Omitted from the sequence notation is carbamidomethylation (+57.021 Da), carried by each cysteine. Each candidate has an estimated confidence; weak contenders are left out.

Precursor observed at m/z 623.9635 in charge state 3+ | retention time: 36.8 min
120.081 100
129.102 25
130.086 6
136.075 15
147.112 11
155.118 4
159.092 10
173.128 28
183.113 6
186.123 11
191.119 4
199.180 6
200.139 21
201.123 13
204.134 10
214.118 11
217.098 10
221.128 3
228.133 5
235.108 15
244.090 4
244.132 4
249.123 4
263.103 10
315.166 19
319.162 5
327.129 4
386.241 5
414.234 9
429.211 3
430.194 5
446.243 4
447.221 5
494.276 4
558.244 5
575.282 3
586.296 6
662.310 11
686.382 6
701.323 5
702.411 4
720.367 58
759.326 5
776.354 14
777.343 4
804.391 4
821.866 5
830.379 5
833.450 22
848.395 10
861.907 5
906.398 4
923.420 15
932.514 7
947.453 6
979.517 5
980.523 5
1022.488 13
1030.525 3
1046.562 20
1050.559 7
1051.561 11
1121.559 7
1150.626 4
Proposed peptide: FDGWDKVVFNSQQDGK - 99%
PTMs: none
Monoisotopic mass: 1868.8693 Da
Precursor error: -0.4 ppm
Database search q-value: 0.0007
Observed mass: 1868.869 Da
Order not shown by the fragments: G3-K6
What each peak is: y1+ 147.112 | y2+ 204.134 | y3+ 319.162 | y4+ 447.221 | y5+ 575.282 | y6+ 662.310 | y7+ 776.354 | y8+ 923.420 | y9+ 1022.488 | y10+ 1121.559 | y14++ 804.391 | y15++ 861.907 | b2+ 263.103 | b7+ 848.395 | b8+ 947.453 | y1-H2O+ 129.102 | y1-NH3+ 130.086 | y2-H2O+ 186.123 | y4-H2O+ 429.211 | y4-NH3+ 430.194 | y7-NH3+ 759.326 | y8-NH3+ 906.398 | b7-H2O+ 830.379 | a2+ 235.108 | imm F 120.081 | imm W 159.092

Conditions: Proteolysis: trypsin. Acquired on Q Exactive HF with HCD.